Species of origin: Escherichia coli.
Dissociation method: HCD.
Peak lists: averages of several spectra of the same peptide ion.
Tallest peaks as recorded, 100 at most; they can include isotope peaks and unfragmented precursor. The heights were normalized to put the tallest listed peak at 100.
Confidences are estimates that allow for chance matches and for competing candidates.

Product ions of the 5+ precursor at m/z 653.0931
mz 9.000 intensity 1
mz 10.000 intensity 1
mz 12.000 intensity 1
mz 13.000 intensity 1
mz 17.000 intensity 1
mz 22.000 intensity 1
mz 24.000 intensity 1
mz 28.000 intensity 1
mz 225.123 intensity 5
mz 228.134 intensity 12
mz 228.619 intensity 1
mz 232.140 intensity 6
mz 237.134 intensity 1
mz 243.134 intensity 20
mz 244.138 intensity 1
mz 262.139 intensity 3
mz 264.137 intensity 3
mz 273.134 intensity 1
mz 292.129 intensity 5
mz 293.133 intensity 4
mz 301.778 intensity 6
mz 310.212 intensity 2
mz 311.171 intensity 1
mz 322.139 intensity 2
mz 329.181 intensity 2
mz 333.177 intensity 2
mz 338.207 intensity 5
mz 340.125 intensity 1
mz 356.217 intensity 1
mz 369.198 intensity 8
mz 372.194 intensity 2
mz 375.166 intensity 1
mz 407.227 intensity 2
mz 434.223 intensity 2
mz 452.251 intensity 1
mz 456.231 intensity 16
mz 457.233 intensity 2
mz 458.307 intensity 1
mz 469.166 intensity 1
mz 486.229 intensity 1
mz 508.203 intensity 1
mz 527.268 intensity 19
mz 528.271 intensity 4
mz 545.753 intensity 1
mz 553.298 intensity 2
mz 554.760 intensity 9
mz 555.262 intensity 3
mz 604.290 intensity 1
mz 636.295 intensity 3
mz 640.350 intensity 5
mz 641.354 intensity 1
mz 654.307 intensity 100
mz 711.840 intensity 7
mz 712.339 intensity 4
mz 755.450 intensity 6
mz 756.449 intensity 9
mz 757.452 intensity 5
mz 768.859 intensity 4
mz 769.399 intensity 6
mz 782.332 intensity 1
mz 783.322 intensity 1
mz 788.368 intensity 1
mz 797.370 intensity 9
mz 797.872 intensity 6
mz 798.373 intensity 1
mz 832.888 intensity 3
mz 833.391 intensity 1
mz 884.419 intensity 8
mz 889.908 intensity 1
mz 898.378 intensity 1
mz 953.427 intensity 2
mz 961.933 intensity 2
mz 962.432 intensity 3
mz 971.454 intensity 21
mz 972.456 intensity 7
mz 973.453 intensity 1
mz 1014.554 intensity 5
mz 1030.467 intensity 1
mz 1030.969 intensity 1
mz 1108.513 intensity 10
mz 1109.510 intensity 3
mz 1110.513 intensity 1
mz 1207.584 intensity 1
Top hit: E[Glu->pyro-Glu]ILNTDSM[Oxidation]HYHGSNAGNGGTVHSDEIASHGR, 99%
PTMs: cyclisation to pyroglutamate on E1 and oxidation on M8
Calculated monoisotopic mass: 3260.4290 Da
Intensity explained: 58%
Backbone bonds with an ion: 21 of 30
From protein: 1,4-alpha-glucan branching enzyme GlgB (glgB, P07762)
Residues: 677-707
Stretches of unproven order: E1-I2, D6-Y10, G12-S13, G18-T20, G30-R31
What each peak is: 225.123 [b2], 228.134 [internal-LN], 228.619 [y4++], 232.140 [y2], 237.134 [internal-VH], 243.134 [internal-EI], 244.138 [internal-EI 13C], 264.137 [y5++], 310.212 [a3], 311.171 [internal-LNT-H2O], 329.181 [internal-LNT], 338.207 [b3], 340.125 [internal-HSD], 369.198 [y3], 452.251 [b4], 456.231 [y4], 457.233 [y4 13C], 469.166 [internal-HSDE], 486.229 [y9++], 527.268 [y5], 528.271 [y5 13C], 545.753 [y10-H2O++], 553.298 [b5], 554.760 [y10++], 555.262 [y10++ 13C], 604.290 [y11++], 640.350 [y6], 641.354 [y6 13C], 711.840 [y14++], 712.339 [y14++ 13C], 768.859 [y15++], 769.399 [y7], 788.368 [y16-H2O++], 797.370 [y16++], 797.872 [y16++ 13C], 798.373 [y16++ 13C2], 832.888 [y17++], 833.391 [y17++ 13C], 884.419 [y8], 889.908 [y18++], 961.933 [y20++], 962.432 [y20++ 13C], 971.454 [y9], 972.456 [y9 13C], 973.453 [y9 13C2], 1030.467 [y21++], 1030.969 [y21++ 13C], 1108.513 [y10], 1109.510 [y10 13C], 1110.513 [y10 13C2], 1207.584 [y11]